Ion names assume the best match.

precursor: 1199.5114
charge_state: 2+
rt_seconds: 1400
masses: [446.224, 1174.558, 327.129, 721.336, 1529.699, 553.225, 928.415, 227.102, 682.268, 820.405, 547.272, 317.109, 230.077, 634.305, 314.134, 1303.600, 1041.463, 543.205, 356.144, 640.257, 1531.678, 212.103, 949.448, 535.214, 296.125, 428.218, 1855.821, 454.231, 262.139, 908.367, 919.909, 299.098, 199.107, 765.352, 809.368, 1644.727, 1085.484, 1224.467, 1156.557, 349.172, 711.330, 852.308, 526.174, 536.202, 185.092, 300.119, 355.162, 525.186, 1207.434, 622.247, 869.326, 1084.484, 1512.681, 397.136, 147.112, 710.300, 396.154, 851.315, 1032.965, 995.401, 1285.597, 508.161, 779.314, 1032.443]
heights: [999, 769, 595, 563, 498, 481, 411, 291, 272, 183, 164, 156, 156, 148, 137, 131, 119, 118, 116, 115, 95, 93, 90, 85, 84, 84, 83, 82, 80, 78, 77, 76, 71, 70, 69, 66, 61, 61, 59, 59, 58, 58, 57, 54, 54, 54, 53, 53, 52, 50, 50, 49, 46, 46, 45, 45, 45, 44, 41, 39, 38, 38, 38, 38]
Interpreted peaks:
147.112	y_1
185.092	internal-SP
199.107	internal-TP
212.103	internal-PN
227.102	internal-PE
230.077	b_2
262.139	y_2
296.125	internal-SPE-H2O
299.098	b_3-H2O
300.119	internal-PSD
314.134	internal-SPE
317.109	b_3
327.129	internal-PND
349.172	y_3
355.162	internal-EPQ
356.144	internal-PEE
396.154	b_4-H2O
397.136	b_4-NH3
428.218	y_4-H2O
446.224	y_4
454.231	internal-PQEV
526.174	b_5-NH3
543.205	b_5
547.272	y_5
553.225	internal-PEPND
622.247	b_6-H2O
634.305	y_6
640.257	b_6
682.268	internal-PNDPEE
710.300	internal-PEEPQE
721.336	y_7
765.352	y_14++
820.405	y_8
851.315	b_8-H2O
852.308	b_8-NH3
869.326	b_8
928.415	y_17++
949.448	y_9
1041.463	y_19++
1156.557	y_11-H2O
1174.558	y_11
1207.434	b_11-NH3
1224.467	b_11
1285.597	y_12-H2O
1303.600	y_12
1512.681	y_14-NH3
1529.699	y_14
1644.727	y_15
1855.821	y_17
Putative peptide: DNSPEPNDPEEPQEVSSTPSDK (99%)
Modifications: none; Elemental formula: C97H148N26O45; Explained intensity: 90%; Bond coverage: 17 of 21

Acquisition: The sample: run type: standard. The fragments were produced by HCD. These are synthetic peptides, not a digest.